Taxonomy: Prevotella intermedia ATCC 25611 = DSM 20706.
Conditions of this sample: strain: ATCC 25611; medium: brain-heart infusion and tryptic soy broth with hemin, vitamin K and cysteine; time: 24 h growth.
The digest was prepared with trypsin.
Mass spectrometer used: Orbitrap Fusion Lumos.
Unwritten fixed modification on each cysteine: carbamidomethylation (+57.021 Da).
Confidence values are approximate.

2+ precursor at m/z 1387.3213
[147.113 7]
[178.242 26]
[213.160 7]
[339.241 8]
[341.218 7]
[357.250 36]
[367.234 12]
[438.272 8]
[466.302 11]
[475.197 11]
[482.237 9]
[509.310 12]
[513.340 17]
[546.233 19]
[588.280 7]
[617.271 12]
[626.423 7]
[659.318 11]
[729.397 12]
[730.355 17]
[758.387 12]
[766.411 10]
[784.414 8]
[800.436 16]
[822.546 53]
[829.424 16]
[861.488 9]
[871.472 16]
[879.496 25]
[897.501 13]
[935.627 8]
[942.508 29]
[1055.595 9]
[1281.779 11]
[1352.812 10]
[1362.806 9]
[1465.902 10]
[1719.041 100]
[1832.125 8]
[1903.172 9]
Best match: VIIAGAGM(ox)AAALPGVIAASTSLPVIGVPIK
Probability correct: 0.99
Modified residues: oxidation on M8
Theoretical neutral mass: 2772.6187 Da
Protein: N5-carboxyaminoimidazole ribonucleotide mutase (purE, A0A2M8TVV9)
Species: Prevotella intermedia
Identified fragments:
147.113: y1
213.160: b2
339.241: y3-H2O
341.218: int GVIA
357.250: y3
367.234: int LPGV
438.272: int PGVIA
466.302: int PVIGV
509.310: int PGVIAA
513.340: y5
626.423: y6
729.397: b8
800.436: b9
822.546: y8
871.472: b10
935.627: y9
942.508: b11
1055.595: b12
1281.779: y13
1352.812: y14
1465.902: y15
1719.041: y18
1832.125: y19
1903.172: y20